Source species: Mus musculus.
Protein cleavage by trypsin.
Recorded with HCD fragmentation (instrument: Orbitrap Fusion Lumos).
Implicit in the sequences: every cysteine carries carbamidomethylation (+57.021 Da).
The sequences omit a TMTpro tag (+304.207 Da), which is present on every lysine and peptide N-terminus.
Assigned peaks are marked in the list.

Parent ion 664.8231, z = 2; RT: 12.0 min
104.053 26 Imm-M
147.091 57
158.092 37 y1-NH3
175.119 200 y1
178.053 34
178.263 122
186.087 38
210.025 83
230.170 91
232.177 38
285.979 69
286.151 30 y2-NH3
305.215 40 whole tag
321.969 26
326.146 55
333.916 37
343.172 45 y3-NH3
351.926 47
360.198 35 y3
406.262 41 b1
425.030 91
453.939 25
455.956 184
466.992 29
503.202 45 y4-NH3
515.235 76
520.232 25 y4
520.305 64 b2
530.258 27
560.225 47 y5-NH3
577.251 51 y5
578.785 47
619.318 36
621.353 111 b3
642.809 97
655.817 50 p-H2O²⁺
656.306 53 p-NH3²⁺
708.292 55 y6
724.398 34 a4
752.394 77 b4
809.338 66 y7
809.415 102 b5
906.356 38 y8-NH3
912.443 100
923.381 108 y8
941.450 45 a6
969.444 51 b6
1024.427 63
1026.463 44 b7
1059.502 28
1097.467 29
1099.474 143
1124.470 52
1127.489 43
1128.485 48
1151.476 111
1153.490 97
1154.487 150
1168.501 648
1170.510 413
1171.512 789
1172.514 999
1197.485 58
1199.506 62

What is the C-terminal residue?
Arginine, R.

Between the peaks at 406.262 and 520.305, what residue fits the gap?
The spacing of 114.043 matches asparagine (N), whose residue mass is 114.043.

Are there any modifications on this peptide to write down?
No reportable modification.

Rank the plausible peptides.
- TNTMGCGQR (high)